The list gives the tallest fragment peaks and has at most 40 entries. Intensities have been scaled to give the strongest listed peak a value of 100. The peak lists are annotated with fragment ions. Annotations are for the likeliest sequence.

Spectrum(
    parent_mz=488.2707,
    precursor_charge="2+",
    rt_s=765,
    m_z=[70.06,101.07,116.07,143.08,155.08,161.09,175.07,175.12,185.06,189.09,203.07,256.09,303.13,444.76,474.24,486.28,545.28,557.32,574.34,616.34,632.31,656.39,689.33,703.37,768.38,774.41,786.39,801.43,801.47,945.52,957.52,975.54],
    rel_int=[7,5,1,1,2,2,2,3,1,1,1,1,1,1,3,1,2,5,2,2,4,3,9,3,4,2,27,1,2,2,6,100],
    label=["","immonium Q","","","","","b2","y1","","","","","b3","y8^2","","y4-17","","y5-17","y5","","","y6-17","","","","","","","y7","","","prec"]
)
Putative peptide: SSQVATRAR (confidence 0.90)
Molecular formula: C38H70N16O14
Calculated monoisotopic mass: 974.5257 Da
Matched intensity: 60%
Protein: Glucose-6-phosphatase 3 (G6PC3, Q9BUM1)
Location: 130-138
Protein's organism: Homo sapiens
Observed mass: 974.527 Da
Probably co-isolated: STPGSAGNQR (2+, m/z 487.74): b2 189.09, y4 474.24, y5 545.28, y6 632.31, y7 689.33, y8 786.39

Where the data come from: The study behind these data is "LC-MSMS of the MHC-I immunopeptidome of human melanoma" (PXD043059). Species of origin: Homo sapiens. Experimental condition: extract: MHC class I immunoprecipitated peptides. These peptides were analyzed without prior protease digestion. The instrument in this experiment was orbitrap.